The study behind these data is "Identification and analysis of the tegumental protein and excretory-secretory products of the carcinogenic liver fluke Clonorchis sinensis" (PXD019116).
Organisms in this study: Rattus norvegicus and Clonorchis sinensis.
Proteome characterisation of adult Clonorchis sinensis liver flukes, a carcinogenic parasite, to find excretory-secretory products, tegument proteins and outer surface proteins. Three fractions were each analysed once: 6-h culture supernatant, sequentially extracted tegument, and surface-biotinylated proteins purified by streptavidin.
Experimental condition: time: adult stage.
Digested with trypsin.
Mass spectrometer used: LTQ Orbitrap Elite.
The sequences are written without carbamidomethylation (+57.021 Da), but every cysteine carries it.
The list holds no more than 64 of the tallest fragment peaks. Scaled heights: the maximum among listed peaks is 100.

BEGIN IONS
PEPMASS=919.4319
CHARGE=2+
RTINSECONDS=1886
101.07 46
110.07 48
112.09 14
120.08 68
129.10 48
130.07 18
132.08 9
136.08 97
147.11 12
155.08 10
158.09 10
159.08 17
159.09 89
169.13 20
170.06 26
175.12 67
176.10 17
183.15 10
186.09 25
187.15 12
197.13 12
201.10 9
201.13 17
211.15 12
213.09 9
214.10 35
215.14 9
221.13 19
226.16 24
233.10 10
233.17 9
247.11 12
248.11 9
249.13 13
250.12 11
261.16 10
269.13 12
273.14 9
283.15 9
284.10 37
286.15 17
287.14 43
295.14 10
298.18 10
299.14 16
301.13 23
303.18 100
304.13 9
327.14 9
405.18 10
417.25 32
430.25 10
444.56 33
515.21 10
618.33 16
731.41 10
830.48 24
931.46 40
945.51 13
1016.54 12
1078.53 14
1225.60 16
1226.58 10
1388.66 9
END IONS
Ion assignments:
- y2, 303.18
- imm Y, 136.08
- imm W, 159.09
- y1, 175.12
- imm Q, 101.07
- b2-NH3, 284.10
- y7, 830.48
- b2, 301.13
- y2-NH3, 286.15
- y5, 618.33
- imm R-NH3, 112.09
- y8, 945.51
- y9, 1016.54
- y6, 731.41
- y1-NH3, 158.09
- a2, 273.14
Possible sequences:
#1 WNYNDEADVLSLDQR	99%
Monoisotopic mass: 1836.8279 Da
Error: +11.6 ppm
Backbone bonds with an ion: 8 of 14
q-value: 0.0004